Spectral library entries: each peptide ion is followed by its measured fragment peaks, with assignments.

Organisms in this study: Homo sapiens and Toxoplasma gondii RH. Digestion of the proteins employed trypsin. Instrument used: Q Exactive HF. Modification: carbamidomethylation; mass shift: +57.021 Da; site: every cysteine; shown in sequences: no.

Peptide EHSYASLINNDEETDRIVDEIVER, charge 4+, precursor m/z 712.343
120.081(5)
175.120(6) y1
185.165(5)
243.120(5)
487.300(15)
516.305(6) y4
555.740(8)
564.824(8) y9^2
588.238(5) b5
602.291(4)
618.341(48)
620.333(6)
645.359(20) y5
656.829(8)
657.254(15) b6-H2O
672.854(10) y11^2
675.273(17) b6
696.344(17)
704.347(7)
717.414(10)
737.381(24) y12^2
742.355(5)
747.365(9)
752.343(15)
756.355(6)
760.374(24) y6
770.351(35) b7-H2O
774.433(100)
780.391(7)
788.360(31) b7
792.903(14) y13-H2O^2
801.903(39) y13^2
809.422(17)
814.505(7)
824.441(7)
827.409(8)
829.408(16)
839.372(4)
845.469(87)
850.421(11) y14-H2O^2
859.431(33) y14^2
875.388(6)
878.438(6)
887.455(7)
897.543(28)
902.466(18)
907.925(18) y15-NH3^2
916.433(23) y15^2
925.458(15)
927.430(6)
942.499(14)
953.497(17)
956.468(10)
958.508(14)
964.949(44) y16-NH3^2
973.457(76) y16^2
986.451(19)
1010.641(6)
1030.503(10)
1055.507(15)
1068.530(23)
1172.536(36)
1199.603(10)
1215.600(26)
Assignment confidence: very strong, 99%

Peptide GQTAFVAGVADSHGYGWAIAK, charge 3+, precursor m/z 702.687
110.072(2) imm(H)
120.081(8) imm(F)
129.103(8) y1-H2O
130.087(3) y1-NH3
136.076(4) imm(Y)
147.113(7) y1
169.061(7) b2-NH3
171.113(2) internal VA
175.120(8)
186.088(10) b2
201.124(3) y2-NH3
212.103(3)
218.151(11) y2
228.135(6) internal VAG
229.116(3)
243.133(3)
247.144(4) internal FV
259.140(3) a3
269.125(9) b3-H2O
285.156(2)
287.136(6) b3
294.183(6)
295.141(5)
302.151(3) internal TAF-H2O
312.198(4)
318.183(3) internal AFV
320.162(9) internal TAF
323.135(5)
325.187(8)
330.180(6) a4
331.234(5) y3
340.163(6) b4-H2O
343.199(4)
356.220(4)
358.172(3) b4
402.273(4) y4
415.210(4)
419.233(3) internal TAFV
425.274(3)
438.272(3)
443.266(5)
460.221(3)
545.282(8) y10^2
573.373(15)
604.273(12)
626.171(9)
638.311(19) y12^2
645.369(13) y6
684.406(43)
716.356(40) y14^2
719.434(23)
751.876(51) y15^2
801.401(29) y16^2
865.460(77) y8
913.481(30)
946.556(26)
977.480(35)
1002.509(37) y9
1046.619(29)
1089.552(53) y10
1101.481(47)
1172.522(48)
1204.581(58) y11
1275.618(100) y12
Assignment confidence: very strong, 99%

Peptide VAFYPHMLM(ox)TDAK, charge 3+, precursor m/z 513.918
110.072(14) imm(H)
120.081(30) imm(F)
129.103(44) y1-H2O
136.076(41) imm(Y)
143.118(14) a2
147.113(18) y1
175.119(34)
201.124(13) y2-NH3
218.151(16) y2
235.121(21)
283.145(26)
317.189(20)
363.232(24)
398.723(17)
444.284(37)
449.725(13) y8-CH4SO^2
450.231(13) y8-CH4SO^2 13C
456.225(13)
458.303(32)
465.221(16)
474.268(12)
479.241(12) internal PHML
481.727(36) y8^2
496.286(12)
498.256(13) y9-CH4SO^2
517.265(13) y5-CH4SO
530.252(47) y9^2
541.314(11)
545.308(59)
546.294(23)
548.285(32)
569.302(21)
578.298(25) b5
587.355(55)
589.340(14)
590.812(47)
597.248(12)
628.395(36)
630.355(20)
632.361(53)
645.338(14)
654.311(11)
658.378(14)
661.370(52)
670.345(11)
678.316(19)
683.299(13)
685.398(25)
694.345(33) y6
708.368(17)
716.395(47)
725.458(80)
745.440(16)
759.432(41)
761.384(46) y7-CH4SO
783.325(59)
816.470(23)
825.386(100) y7
829.474(84)
842.351(29)
871.435(43)
898.451(42) y8-CH4SO
995.494(81) y9-CH4SO
1059.503(45) y9
Assignment confidence: very strong, 98%

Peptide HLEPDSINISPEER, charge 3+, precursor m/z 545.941
110.072(12) imm(H)
120.081(16)
129.103(21)
136.076(15)
147.113(17)
175.119(22) y1
218.151(19)
231.114(12)
247.109(12)
304.162(13) y2
317.219(27)
362.183(15) b3-H2O
455.263(38)
479.161(24)
480.286(31)
489.243(18)
514.253(12) y9-NH3^2
528.280(11)
530.261(82) y4
532.262(18)
535.764(34)
539.305(15)
571.237(73)
576.308(18)
584.192(17)
592.263(17)
593.373(15)
613.317(46)
617.286(79) y5
627.778(52)
631.344(25)
638.377(14)
642.353(33)
659.322(39)
661.297(29) b6-H2O
663.320(19)
679.310(55) b6
686.317(21)
702.358(100)
704.340(27)
710.345(41)
713.370(24)
724.331(25)
727.323(12)
730.374(30) y6
733.425(21)
742.376(27)
753.310(47)
758.326(17)
769.418(15)
773.421(40)
792.391(19) b7
797.425(28)
801.420(58)
804.439(21)
812.402(73)
816.357(19)
844.416(44) y7
860.444(18)
877.298(31)
894.460(26)
905.439(74)
925.511(25)
930.469(18)
Assignment confidence: very strong, 99%